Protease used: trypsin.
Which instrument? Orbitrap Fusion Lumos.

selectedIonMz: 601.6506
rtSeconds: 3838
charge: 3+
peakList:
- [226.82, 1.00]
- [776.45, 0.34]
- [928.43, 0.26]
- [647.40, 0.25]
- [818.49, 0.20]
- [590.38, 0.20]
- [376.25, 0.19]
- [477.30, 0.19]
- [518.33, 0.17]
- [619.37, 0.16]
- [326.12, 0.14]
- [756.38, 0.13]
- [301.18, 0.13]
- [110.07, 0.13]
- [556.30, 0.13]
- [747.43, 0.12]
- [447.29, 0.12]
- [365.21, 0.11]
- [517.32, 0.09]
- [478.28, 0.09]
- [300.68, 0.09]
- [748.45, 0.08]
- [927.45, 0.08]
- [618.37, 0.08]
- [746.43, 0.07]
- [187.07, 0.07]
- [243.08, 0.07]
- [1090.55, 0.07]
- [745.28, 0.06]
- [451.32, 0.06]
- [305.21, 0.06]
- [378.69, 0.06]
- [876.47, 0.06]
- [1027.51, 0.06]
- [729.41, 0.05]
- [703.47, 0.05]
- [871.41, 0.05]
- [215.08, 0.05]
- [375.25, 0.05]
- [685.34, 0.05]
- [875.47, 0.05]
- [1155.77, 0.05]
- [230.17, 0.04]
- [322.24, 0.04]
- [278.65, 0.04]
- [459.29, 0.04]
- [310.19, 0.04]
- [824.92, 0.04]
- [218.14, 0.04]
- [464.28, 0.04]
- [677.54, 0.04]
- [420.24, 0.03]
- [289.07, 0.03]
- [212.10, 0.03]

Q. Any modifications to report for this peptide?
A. Yes. The peptide carries the following: a TMTpro tag on the N-terminus and deamidation on N8.

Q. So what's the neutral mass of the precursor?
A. 1801.930 Da, the result of (m/z minus 1.00728) times 3.

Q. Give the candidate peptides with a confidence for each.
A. (+304.21)-ATLGEVGN(+0.98)AEHMLR (prob. 99%)

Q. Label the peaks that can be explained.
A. 110.07 -> immonium H, 278.65 -> y4²⁺, 305.21 -> intact tag, 376.25 -> b1, 378.69 -> y6²⁺, 459.29 -> b2-H2O, 477.30 -> b2, 556.30 -> y4, 590.38 -> b3, 647.40 -> b4, 685.34 -> y5, 748.45 -> a5, 756.38 -> y6, 776.45 -> b5, 871.41 -> y7, 928.43 -> y8

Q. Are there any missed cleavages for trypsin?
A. Zero.